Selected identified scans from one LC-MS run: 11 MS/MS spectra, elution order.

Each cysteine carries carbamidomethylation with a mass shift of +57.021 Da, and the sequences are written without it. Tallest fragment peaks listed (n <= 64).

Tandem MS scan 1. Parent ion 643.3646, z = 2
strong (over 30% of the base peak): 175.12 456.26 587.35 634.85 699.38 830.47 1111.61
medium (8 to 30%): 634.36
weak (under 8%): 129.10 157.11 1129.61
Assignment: RLADKDLALDR [fairly confident, 90%]
Elemental formula: C54H96N18O18 | Precursor mass error: -0.3 ppm | Neutral mass: 1284.715 Da
Interpreted peaks:
y1-H2O: 157.11
y1: 175.12
b4: 456.26
y5: 587.35
prec-H2O 2+: 634.36
prec-NH3 2+: 634.85
b6: 699.38
y7: 830.47
b10: 1111.61
y10: 1129.61

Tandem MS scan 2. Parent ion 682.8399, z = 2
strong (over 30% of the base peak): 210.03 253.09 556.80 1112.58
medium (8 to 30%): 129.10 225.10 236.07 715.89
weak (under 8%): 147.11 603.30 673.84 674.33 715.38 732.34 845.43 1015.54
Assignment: DHPGLLEHYQR [confident, 99%]
Elemental formula: C60H89N19O18 | Precursor mass error: +1.4 ppm | Neutral mass: 1363.665 Da
Interpreted peaks:
a2: 225.10
b2: 253.09
y9 2+: 556.80
y4: 603.30
prec-H2O 2+: 673.84
prec-NH3 2+: 674.33
y5: 732.34
y6: 845.43
y8: 1015.54
y9: 1112.58

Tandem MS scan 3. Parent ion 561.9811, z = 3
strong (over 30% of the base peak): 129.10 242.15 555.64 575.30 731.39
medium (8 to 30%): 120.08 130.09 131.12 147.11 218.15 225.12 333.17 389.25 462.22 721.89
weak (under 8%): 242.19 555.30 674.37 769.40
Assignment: LQIKVNEQGVIEDAK [confident, 99%]
Elemental formula: C73H126N20O25 | Precursor mass error: +0.7 ppm | Neutral mass: 1682.921 Da
Interpreted peaks:
y1-H2O: 129.10
y1-NH3: 130.09
y1: 147.11
y2: 218.15
b2-NH3: 225.12
b2: 242.15
int(IK): 242.19
y3: 333.17
y4: 462.22
y5: 575.30
y6: 674.37
y13 2+: 721.89
y7: 731.39

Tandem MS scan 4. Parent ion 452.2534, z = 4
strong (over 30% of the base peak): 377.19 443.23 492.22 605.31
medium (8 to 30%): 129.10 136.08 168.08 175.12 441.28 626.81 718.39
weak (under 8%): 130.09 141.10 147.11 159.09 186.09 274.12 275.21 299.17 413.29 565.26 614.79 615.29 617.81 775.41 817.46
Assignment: KVGVGLGTNYEQWVKK [fairly confident, 90%]
Elemental formula: C83H132N22O23 | Precursor mass error: +0.5 ppm | Neutral mass: 1804.984 Da
Interpreted peaks:
y1-H2O: 129.10
y1-NH3: 130.09
Imm-Y: 136.08
y1: 147.11
Imm-W: 159.09
y2: 275.21
a5: 413.29
b5: 441.28
y10-H2O 2+: 617.81
y10 2+: 626.81
y6: 817.46

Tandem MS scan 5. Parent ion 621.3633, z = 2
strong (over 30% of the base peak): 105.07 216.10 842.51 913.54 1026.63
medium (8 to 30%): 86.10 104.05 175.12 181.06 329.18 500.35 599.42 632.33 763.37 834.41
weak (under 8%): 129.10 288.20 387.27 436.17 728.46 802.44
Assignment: SQLANEVIVLR [confident, 99%]
Elemental formula: C54H96N16O17 | Precursor mass error: -1.5 ppm | Neutral mass: 1240.712 Da
Interpreted peaks:
Imm-L/I: 86.10
y1: 175.12
b2: 216.10
y2: 288.20
b3: 329.18
y3: 387.27
y4: 500.35
y5: 599.42
y6: 728.46
y7: 842.51
y8: 913.54
y9: 1026.63

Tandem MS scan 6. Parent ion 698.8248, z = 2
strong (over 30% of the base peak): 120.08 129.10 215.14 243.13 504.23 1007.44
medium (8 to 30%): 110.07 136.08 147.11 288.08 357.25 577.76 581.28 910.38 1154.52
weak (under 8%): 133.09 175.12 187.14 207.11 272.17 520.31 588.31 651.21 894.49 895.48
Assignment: IEFPCDDYPIK [confident, 99%]
Elemental formula: C64H93N13O20S | Precursor mass error: -2.2 ppm | Neutral mass: 1395.635 Da
Interpreted peaks:
Imm-F: 120.08
y1-H2O: 129.10
Imm-Y: 136.08
y1: 147.11
a2: 215.14
b2: 243.13
y3: 357.25
y8 2+: 504.23
y4: 520.31
y9 2+: 577.76
int(PCDDY): 651.21
y7: 910.38
y8: 1007.44
y9: 1154.52

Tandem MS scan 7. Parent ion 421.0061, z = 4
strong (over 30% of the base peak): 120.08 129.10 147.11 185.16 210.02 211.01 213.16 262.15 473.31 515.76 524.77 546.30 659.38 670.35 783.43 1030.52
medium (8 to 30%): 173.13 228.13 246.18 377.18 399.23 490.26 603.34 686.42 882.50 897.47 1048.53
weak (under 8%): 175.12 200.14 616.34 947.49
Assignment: VLADDRLVIGGVNLVK [confident, 99%]
Elemental formula: C75H133N21O22 | Precursor mass error: +1.1 ppm | Neutral mass: 1679.995 Da
Interpreted peaks:
y1-H2O: 129.10
y1: 147.11
a2: 185.16
b2: 213.16
int(IGG): 228.13
y2: 246.18
y4: 473.31
b6: 670.35
y7: 686.42
b7: 783.43
b8: 882.50

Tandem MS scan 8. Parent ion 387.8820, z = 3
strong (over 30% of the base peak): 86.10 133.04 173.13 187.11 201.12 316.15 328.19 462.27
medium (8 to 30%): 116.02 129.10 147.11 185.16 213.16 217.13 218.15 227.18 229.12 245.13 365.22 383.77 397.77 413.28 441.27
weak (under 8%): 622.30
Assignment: VIDLVCPFAK [confident, 99%]
Elemental formula: C54H88N12O14S | Precursor mass error: -1.9 ppm | Neutral mass: 1160.624 Da
Interpreted peaks:
Imm-L/I: 86.10
y1-H2O: 129.10
Imm-C(cam): 133.04
y1: 147.11
a2: 185.16
y2-NH3: 201.12
b2: 213.16
int(PF-CO): 217.13
y2: 218.15
int(ID): 229.12
int(PF): 245.13
b3: 328.19
y3: 365.22
a4: 413.28
b4: 441.27
y4: 462.27
y5: 622.30

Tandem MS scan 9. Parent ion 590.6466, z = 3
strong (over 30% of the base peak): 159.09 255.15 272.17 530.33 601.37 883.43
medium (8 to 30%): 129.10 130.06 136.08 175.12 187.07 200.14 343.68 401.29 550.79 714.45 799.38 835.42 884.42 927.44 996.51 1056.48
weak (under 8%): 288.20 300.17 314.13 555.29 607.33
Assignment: ADAPKVTDEELAELIR [confident, 99%]
Elemental formula: C76H128N20O28 | Precursor mass error: -1.5 ppm | Neutral mass: 1768.918 Da
Interpreted peaks:
y1: 175.12
b2: 187.07
y2: 288.20
y3: 401.29
y4: 530.33
y5: 601.37
y6: 714.45
b9: 927.44
b10: 1056.48

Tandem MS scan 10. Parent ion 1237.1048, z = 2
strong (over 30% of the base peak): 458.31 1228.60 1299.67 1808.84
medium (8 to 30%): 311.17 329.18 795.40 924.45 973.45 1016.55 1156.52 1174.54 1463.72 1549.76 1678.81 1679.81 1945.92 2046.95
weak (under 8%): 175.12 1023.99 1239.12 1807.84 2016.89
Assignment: GATVVTHEESYPADVLCADGLIR [fairly confident, 90%]
Elemental formula: C106H169N29O37S | Precursor mass error: -0.2 ppm | Neutral mass: 2472.195 Da
Interpreted peaks:
y1: 175.12
b4-H2O: 311.17
b4: 329.18
y4: 458.31
b8: 795.40
b9: 924.45
y9: 1016.55
b11-H2O: 1156.52
b11: 1174.54
prec-NH3 2+: 1228.60
y12: 1299.67
y14: 1549.76
y15: 1678.81
y15 iso1: 1679.81
y16: 1807.84

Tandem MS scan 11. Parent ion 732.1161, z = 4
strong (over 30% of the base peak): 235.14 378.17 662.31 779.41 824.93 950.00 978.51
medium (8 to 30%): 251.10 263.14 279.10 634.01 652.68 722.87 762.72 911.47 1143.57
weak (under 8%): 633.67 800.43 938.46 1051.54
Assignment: YVDYVGSWGPMILGHGHPDVLDSVRR [fairly confident, 90%]
Elemental formula: C132H197N37O37S | Precursor mass error: -1.3 ppm | Neutral mass: 2924.435 Da
Interpreted peaks:
a2: 235.14
int(DY-CO): 251.10
b2: 263.14
int(DY): 279.10
b3: 378.17
y17 3+: 633.67
y17 3+ iso1: 634.01
y18 3+: 652.68
y13 2+: 722.87
y21 3+: 762.72
y14 2+: 779.41
y17 2+: 950.00
y18 2+: 978.51
y21 2+: 1143.57

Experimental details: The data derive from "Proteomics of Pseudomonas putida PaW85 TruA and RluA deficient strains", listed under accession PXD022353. The sample was sourced from Pseudomonas putida KT2440. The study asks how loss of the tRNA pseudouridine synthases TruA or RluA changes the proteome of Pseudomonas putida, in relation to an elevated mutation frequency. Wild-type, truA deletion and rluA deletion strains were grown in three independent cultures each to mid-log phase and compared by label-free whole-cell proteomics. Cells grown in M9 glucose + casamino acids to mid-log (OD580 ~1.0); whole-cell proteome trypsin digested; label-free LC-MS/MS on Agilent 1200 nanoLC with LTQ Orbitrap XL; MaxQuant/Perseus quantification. Recorded for this sample: strain: PaW85 (KT2440 isogenic); material: whole cells; genotype: wild type; medium: M9 glucose + casamino acids; time: mid-log phase. Protein cleavage by trypsin. Spectra were acquired on LTQ Orbitrap XL.